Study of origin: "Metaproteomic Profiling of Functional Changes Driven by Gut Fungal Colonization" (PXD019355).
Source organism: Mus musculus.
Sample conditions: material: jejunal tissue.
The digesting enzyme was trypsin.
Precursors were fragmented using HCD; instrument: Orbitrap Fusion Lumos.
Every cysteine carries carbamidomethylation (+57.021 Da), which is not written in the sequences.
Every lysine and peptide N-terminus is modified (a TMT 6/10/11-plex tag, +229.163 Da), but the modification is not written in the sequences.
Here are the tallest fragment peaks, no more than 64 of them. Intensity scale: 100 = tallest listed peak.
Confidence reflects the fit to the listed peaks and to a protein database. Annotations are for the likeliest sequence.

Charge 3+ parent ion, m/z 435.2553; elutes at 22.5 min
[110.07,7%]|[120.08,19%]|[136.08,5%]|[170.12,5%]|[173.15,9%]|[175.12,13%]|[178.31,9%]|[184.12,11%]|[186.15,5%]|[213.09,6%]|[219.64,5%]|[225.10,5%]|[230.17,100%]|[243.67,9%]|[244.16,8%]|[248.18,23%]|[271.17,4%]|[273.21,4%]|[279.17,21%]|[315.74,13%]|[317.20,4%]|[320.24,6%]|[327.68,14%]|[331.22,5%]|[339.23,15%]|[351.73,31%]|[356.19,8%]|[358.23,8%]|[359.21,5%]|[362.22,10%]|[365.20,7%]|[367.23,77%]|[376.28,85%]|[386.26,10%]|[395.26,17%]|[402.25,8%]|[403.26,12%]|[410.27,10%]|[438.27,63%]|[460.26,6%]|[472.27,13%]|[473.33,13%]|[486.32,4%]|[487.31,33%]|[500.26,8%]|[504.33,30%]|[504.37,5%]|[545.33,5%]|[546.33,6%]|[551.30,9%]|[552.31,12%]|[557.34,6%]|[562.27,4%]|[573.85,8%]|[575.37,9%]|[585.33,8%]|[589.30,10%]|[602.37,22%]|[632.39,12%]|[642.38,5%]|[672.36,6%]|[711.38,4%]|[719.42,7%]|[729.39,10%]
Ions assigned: 230.17 -> cleaved tag | 376.28 -> y1 | 367.23 -> b1 | 438.27 -> b2 | 487.31 -> y2-NH3 | 504.33 -> y2 | 120.08 -> immonium F | 339.23 -> a1 | 327.68 -> b4-H2O++ | 632.39 -> y4 | 184.12 -> b1++ | 410.27 -> a2 | 729.39 -> b5 | 575.37 -> y3 | 585.33 -> b3 | 244.16 -> y2-NH3++ | 356.19 -> b5-H2O++ | 110.07 -> immonium H | 719.42 -> y5 | 365.20 -> b5++ | 460.26 -> y7-H2O++ | 672.36 -> b4 | 557.34 -> a3 | 219.64 -> b2++ | 711.38 -> b5-H2O | 486.32 -> y2-H2O
Candidate peptides:
1) HAFSGAQK (99%)
Theoretical neutral mass: 1302.7450 Da; Error: -0.7 ppm; Backbone bonds with an ion: 7 of 7; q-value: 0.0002